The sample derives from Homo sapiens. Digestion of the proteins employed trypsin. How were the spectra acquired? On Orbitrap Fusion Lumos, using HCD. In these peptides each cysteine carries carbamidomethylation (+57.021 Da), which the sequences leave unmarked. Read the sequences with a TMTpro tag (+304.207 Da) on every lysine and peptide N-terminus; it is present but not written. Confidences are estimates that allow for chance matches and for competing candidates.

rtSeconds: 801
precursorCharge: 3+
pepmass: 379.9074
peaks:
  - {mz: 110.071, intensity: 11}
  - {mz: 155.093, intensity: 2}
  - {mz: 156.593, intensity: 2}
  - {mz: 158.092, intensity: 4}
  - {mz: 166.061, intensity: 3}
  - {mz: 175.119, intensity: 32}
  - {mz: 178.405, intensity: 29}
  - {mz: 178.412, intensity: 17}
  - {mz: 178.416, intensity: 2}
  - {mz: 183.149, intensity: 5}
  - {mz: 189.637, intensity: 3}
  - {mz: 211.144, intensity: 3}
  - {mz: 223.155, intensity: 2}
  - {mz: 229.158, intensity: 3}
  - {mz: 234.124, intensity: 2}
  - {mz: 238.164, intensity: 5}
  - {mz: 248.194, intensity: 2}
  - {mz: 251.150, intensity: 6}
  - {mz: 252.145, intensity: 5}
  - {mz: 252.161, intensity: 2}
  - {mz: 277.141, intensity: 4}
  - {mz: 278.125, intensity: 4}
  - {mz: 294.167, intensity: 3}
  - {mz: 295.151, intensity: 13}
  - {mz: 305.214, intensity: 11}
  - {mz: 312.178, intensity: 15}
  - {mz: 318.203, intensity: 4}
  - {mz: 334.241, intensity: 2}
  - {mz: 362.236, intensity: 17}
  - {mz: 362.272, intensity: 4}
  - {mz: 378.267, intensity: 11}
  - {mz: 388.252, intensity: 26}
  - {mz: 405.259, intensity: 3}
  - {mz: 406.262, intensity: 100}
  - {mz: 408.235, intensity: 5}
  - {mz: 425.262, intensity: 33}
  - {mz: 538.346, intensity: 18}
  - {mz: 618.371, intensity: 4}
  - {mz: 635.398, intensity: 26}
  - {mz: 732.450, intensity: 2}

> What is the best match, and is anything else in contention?
1. TPPIIHR | confident, 99%

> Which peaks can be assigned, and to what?
175.119: y1
312.178: y2
156.593: y2++
425.262: y3
538.346: y4
635.398: y5
318.203: y5++
732.450: y6
406.262: b1
158.092: y1-NH3
294.167: y2-H2O
295.151: y2-NH3
408.235: y3-NH3
618.371: y5-NH3
378.267: a1
183.149: PI-CO internal
211.144: PI internal
223.155: IH-CO internal
251.150: IH internal
110.071: immonium H
305.214: cleaved tag

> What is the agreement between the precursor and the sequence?
Theoretical m/z 379.9070; mass error +1.1 ppm.

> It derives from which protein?
Serine/threonine-protein kinase WNK3 (WNK3, Q9BYP7), residues 268 to 274 (shared; other genes: 2).